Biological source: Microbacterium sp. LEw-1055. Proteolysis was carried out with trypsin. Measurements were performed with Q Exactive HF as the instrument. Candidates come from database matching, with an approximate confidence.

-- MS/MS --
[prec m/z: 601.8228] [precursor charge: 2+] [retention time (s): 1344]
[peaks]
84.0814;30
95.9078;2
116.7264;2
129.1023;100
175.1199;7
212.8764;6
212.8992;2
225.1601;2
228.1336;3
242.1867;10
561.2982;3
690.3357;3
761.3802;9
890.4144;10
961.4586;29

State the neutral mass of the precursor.
1201.631 Da, calculated as (m/z − 1.00728) × 2.

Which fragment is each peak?
84.0814 imm(K-NH3)
175.1199 y1
225.1601 b2-NH3
242.1867 b2
561.2982 y5
690.3357 y6
761.3802 y7
890.4144 y8
961.4586 y9

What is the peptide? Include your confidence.
LKAEAEAESVR - very high, 98%

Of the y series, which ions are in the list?
y1, y5, y6, y7, y8 and y9.

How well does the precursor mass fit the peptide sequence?
Calculated m/z: 601.8224; error: +0.6 ppm.

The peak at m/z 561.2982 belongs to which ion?
m/z 561.2982 is labelled y5, which refers to the last 5 residues (AESVR), charge 1+.

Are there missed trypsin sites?
Cleavage did not occur after K2; the total is 1.